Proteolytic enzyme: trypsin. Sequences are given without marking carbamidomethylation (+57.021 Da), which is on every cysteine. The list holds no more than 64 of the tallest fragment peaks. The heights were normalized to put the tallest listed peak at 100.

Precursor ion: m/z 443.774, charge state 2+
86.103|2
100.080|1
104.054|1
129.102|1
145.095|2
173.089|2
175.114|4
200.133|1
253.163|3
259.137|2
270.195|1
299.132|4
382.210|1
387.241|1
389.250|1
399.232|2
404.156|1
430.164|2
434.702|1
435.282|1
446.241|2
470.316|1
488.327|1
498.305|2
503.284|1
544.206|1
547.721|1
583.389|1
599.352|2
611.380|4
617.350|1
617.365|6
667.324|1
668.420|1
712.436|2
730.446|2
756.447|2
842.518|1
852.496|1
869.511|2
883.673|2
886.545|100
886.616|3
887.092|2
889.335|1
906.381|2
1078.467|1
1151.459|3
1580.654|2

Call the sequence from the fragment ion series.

The precursor has m/z 443.774 and charge 2+, which gives a neutral mass of 885.533 Da.

y ions: C-terminus first, starting mass water plus a proton (19.018):
y? 389.250: +370.232 = an open gap
y? 488.327: +99.077 = V
y? 617.365: +129.038 = E
MH+ - last y ion: 269.18 = tentatively L/I + R, order unknown

b series, reading in from the N-terminus, initial value a proton (1.007):
b2 270.195: +269.188 = tentatively L/I + R, order unknown
b3 399.232: +129.037 = E
b4 498.305: +99.073 = V
b5 611.380: +113.075 = L/I
b6 712.436: +101.056 = T
The last b ion falls 156.09 short of MH+ minus water, which corresponds to R

Together the steps give [gap 269.188]EVLTR, with each open stretch written as its mass. Leu and Ile weigh the same, so both are written L.

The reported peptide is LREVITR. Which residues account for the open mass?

269.188 Da is LR, whose residues add up to 269.185.
Whole peptide: calculated 885.540 Da, measured 885.533.

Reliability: 0.99
Peak labels: [(389.250, "y3"), (488.327, "y4"), (617.365, "y5"), (387.241, "y6^2+"), (270.195, "b2"), (399.232, "b3"), (498.305, "b4"), (611.380, "b5"), (712.436, "b6"), (259.137, "y2-NH3"), (470.316, "y4-H2O"), (599.352, "y5-H2O"), (756.447, "y6-NH3"), (253.163, "b2-NH3"), (382.210, "b3-NH3"), (886.545, "prec")]